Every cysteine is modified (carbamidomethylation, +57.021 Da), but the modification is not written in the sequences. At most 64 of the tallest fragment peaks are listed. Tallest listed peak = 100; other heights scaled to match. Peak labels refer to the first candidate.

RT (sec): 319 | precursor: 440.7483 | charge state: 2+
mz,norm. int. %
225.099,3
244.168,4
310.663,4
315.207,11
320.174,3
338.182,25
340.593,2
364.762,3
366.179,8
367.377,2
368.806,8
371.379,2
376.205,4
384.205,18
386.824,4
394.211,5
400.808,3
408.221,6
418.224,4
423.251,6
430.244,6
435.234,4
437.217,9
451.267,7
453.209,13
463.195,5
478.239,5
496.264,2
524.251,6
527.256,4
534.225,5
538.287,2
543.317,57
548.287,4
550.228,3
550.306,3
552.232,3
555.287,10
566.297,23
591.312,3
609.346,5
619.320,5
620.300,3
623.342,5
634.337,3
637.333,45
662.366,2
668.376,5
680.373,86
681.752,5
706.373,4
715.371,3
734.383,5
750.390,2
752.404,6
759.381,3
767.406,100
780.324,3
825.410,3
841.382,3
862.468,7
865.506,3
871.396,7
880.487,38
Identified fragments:
| m/z | ion |
|---|---|
| 244.17 | y2 |
| 315.21 | y3 |
| 543.32 | y5 |
| 680.37 | y6 |
| 767.41 | y7 |
| 384.21 | y7++ |
| 338.18 | b3 |
| 451.27 | b4 |
| 566.30 | b5 |
| 637.33 | b6 |
| 734.38 | b7 |
| 662.37 | y6-H2O |
| 750.39 | y7-NH3 |
| 320.17 | b3-H2O |
| 548.29 | b5-H2O |
| 619.32 | b6-H2O |
| 880.49 | p |
| 225.10 | internal-SH |
| 366.18 | internal-HLD |
| 437.22 | internal-HLDA |
| 453.21 | internal-SHLD |
Proposed peptide: LSHLDAPK
Assignment confidence: confident
PTMs: none
Chemical formula: C39H65N11O12
Monoisotopic mass: 879.4814 Da
Intensity explained: 72%
Bonds covered: 7 of 7

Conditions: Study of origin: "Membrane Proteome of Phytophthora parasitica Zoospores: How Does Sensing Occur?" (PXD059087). The sample was taken from Phytophthora nicotianae. Sample conditions: material: zoospore cell body membrane fraction; time: zoospore stage; medium: V8 liquid medium, then 2% water agar for 7 days, zoospores released in water; extract: membrane-enriched (Mem-PER), SDS-PAGE gel band in-gel tryptic digest. Proteins were digested with trypsin. For these measurements the instrument was timsTOF Pro.